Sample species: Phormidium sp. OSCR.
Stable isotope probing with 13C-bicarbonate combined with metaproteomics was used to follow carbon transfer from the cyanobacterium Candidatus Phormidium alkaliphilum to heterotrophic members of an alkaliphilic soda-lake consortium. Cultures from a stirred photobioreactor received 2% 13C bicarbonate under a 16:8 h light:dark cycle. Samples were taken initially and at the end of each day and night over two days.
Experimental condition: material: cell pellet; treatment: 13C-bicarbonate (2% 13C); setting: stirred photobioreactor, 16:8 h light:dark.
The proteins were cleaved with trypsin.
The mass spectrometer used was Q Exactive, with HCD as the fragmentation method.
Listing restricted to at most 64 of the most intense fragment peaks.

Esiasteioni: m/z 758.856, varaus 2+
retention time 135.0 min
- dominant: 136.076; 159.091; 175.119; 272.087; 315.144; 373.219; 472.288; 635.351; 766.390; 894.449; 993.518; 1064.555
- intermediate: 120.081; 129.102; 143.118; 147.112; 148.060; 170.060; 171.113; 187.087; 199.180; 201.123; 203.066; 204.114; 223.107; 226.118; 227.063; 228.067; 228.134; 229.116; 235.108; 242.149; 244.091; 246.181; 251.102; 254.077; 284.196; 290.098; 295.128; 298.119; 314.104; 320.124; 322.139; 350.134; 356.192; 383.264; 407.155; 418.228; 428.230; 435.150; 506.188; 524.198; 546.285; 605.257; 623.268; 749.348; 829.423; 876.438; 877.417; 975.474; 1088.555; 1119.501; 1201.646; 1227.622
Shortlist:
1) DSSYAVQMYVPTR - 99%
Formula: C66H101N17O22S
Cleavages seen: 10 of 12
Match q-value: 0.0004
Neutral mass: 1515.697 Da
Order not fixed by the main ion series: D1-S2, P11-T12
Annotation:
136.076 → imm Y
143.118 → internal AV-CO
171.113 → internal AV
175.119 → y(1)
203.066 → b(2)
223.107 → internal SY-CO
228.134 → internal VQ
235.108 → internal YA
251.102 → internal SY
272.087 → b(3)-H2O
290.098 → b(3)
322.139 → internal SYA
356.192 → y(3)-NH3
373.219 → y(3)
435.150 → b(4)-H2O
472.288 → y(4)
506.188 → b(5)-H2O
524.198 → b(5)
605.257 → b(6)-H2O
623.268 → b(6)
635.351 → y(5)
766.390 → y(6)
876.438 → y(7)-H2O
877.417 → y(7)-NH3
894.449 → y(7)
993.518 → y(8)
1064.555 → y(9)
1227.622 → y(10)